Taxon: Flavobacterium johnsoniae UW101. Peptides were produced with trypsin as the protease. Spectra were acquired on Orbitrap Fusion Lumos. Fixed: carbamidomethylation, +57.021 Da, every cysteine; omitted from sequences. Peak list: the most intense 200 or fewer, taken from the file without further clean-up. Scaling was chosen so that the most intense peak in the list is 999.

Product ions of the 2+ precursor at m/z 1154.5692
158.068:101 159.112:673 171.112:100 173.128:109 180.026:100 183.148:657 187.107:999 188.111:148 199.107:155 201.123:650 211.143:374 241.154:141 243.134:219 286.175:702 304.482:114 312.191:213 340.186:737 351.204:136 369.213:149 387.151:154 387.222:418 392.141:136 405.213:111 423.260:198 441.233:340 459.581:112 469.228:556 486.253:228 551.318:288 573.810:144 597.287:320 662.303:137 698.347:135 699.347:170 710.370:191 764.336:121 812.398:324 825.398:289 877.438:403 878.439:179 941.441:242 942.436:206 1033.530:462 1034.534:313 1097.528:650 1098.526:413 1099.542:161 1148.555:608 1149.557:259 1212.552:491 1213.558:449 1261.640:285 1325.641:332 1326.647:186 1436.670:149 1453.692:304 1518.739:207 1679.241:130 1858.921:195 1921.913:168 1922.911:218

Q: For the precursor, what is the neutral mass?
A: First m/z − 1.00728, then × 2: 2307.124 Da.

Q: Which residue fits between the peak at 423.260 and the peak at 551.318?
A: The spacing comes out at 128.058. That corresponds to glutamine (Q), residue mass 128.059.

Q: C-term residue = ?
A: Residue: lysine (K).

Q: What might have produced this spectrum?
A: SVVTPLEEQIN(+0.98)GVENM(+15.99)QYIK
Assignment confidence: 99%
Other candidates: none

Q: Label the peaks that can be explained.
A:
159.11  a2
171.11  int. TP-28
173.13  int. VT-28
183.15  int. PL-28
187.11  b2
188.11  b2 isotope
199.11  int. TP
201.12  int. VT
211.14  int. PL
243.13  int. LE
286.18  b3
312.19  int. TPL
340.19  int. PLE
369.21  b4-18
387.15  int. EEQ
387.22  b4
405.21  int. QYI
423.26  y3
441.23  int. TPLE
469.23  int. PLEE
551.32  y4
597.29  int. PLEEQ
698.35  y5
710.37  int. PLEEQI
812.40  y6
877.44  y7-64
878.44  y7-64 isotope
941.44  y7
1033.53  y9-64
1034.53  y9-64 isotope
1097.53  y9
1098.53  y9 isotope
1148.56  y10-64
1149.56  y10-64 isotope
1212.55  y10
1213.56  y10 isotope
1261.64  y11-64
1325.64  y11
1326.65  y11 isotope
1436.67  y12-17
1453.69  y12
1518.74  y13-64
1921.91  y16
1922.91  y16 isotope

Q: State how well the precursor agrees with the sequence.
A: Calculated m/z: 1154.5725; error: -2.9 ppm.

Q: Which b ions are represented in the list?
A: b2, b3 and b4.